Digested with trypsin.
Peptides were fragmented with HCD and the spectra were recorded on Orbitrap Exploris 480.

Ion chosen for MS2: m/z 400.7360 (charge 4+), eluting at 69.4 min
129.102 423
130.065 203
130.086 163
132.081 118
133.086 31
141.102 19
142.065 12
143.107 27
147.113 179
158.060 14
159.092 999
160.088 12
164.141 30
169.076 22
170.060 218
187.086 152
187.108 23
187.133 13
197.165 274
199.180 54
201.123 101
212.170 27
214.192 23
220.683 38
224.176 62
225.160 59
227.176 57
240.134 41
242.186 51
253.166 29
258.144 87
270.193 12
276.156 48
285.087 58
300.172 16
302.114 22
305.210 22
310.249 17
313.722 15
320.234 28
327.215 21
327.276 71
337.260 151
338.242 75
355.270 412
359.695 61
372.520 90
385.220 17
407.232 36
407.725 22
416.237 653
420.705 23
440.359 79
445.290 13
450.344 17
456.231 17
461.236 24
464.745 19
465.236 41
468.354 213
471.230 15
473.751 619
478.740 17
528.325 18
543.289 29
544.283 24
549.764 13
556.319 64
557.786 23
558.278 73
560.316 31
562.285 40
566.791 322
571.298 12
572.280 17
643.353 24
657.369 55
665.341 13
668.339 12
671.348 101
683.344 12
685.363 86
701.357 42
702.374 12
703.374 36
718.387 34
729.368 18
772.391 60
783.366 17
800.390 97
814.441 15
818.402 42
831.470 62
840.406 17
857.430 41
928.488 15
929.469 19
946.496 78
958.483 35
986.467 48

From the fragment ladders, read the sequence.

The precursor has m/z 400.7360 and charge 4+, which gives a neutral mass of 1598.915 Da.

Here is the y series, read from the C-terminus and starting from water plus a proton (19.018):
y1 147.113: +128.095 = K
y2 276.156: +129.043 = E
y4 461.236: +185.080 = perhaps A + N, or G + Q (order unknown)
y5 562.285: +101.049 = T
y6 718.387: +156.102 = R
y7 831.470: +113.083 = L/I
y8 946.496: +115.026 = D
The last y ion falls 653.43 short of MH+, which corresponds to unidentified residues

b series, read from the N-terminus, starting from a proton (1.007):
b2 242.186: +241.179 = perhaps K + L/I (order unknown)
b3 355.270: +113.084 = L/I
b4 468.354: +113.084 = L/I

b 468.354 plus y 946.496 differs from the neutral mass plus two protons by 186.08 = W

Reading, N- to C-terminus: <241.179>LLWDLRT<185.080>EK (unresolved stretches are given as masses). Read L as L or I.

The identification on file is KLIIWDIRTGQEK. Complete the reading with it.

241.179 Da is KL, whose residues add up to 241.179.
185.080 Da is GQ, whose residues add up to 185.080.
Its calculated mass is 1598.914 Da, and the precursor gives 1598.915.

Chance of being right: 99%
Matched peaks:
m/z 159.092: immonium W
m/z 416.237: y7 2+
m/z 473.751: y8 2+
m/z 129.102: y1-H2O
m/z 355.270: b3
m/z 566.791: y9 2+
m/z 468.354: b4
m/z 147.113: y1
m/z 130.086: y1-NH3
m/z 337.260: b3-H2O
m/z 258.144: y2-H2O
m/z 440.359: a4
m/z 946.496: y8
m/z 338.242: b3-NH3
m/z 558.278: y9-NH3 2+
m/z 327.276: a3
m/z 224.176: b2-H2O
m/z 831.470: y7
m/z 359.695: y6 2+
m/z 225.160: b2-NH3
m/z 227.176: internal LI
m/z 199.180: internal LI-CO
m/z 242.186: b2
m/z 276.156: y2
m/z 701.357: y6-NH3
m/z 240.134: y6 3+
m/z 465.236: y8-NH3 2+
m/z 562.285: y5
m/z 407.232: y7-H2O 2+
m/z 718.387: y6
m/z 461.236: y4
m/z 214.192: a2
m/z 557.786: y9-H2O 2+
m/z 302.114: internal WD
m/z 407.725: y7-NH3 2+
m/z 464.745: y8-H2O 2+
m/z 929.469: y8-NH3
m/z 450.344: b4-H2O
m/z 385.220: internal DIR
m/z 300.172: internal IW
m/z 814.441: y7-NH3
m/z 928.488: y8-H2O
m/z 270.193: internal IR
m/z 571.298: internal WDIR